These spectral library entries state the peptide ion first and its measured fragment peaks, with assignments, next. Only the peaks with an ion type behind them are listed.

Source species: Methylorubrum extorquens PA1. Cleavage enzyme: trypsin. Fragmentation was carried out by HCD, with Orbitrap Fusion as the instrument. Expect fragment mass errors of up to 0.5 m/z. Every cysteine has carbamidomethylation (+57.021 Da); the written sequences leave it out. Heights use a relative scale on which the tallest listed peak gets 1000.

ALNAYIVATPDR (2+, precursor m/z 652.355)
peak 136.08 130 imm Y
peak 157.14 251 a2 or y1-H2O
peak 175.14 250 y1
peak 185.22 144 b2
peak 299.26 274 b3
peak 342.23 112 a4
peak 370.33 230 b4
peak 387.19 156 y3
peak 488.28 642 y4
peak 489.48 96 y4 isotope
peak 516.38 116 b5-NH3
peak 533.25 243 b5
peak 559.16 509 y5
peak 643.39 401 prec-H2O^2+
peak 658.45 1000 y6
peak 659.64 138 y6 isotope
peak 771.63 999 y7
peak 772.60 154 y7 isotope
peak 934.66 444 y8
peak 1005.64 169 y9
peak 1006.55 97 y9 isotope
Reliability: 0.99

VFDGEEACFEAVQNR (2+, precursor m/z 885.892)
peak 120.19 310 imm F
peak 219.22 1000 a2
peak 289.23 498 y2
peak 417.21 942 y3
peak 516.32 705 y4
peak 716.32 530 y6
peak 863.51 402 y7
peak 1023.46 871 y8
peak 1024.53 395 y8 isotope
peak 1094.48 440 y9
peak 1223.63 452 y10
peak 1224.70 360 y10 isotope
Reliability: 0.99

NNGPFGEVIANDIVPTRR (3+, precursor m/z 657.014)
peak 212.02 183 b2-NH3
peak 228.98 184 b2
peak 286.07 181 b3
peak 485.98 129 y8^2+
peak 521.38 102 y9^2+
peak 562.19 505 y15^3+
peak 578.10 245 y10^2+
peak 614.85 113 b12^2+
peak 627.63 543 y11^2+
peak 651.19 395 prec-H2O^3+
peak 691.88 148 y12^2+
peak 720.77 1000 b14^2+ or y13^2+
peak 794.21 547 y14^2+
peak 871.29 955 y16^2+
peak 897.93 103 b17^2+
Reliability: 0.99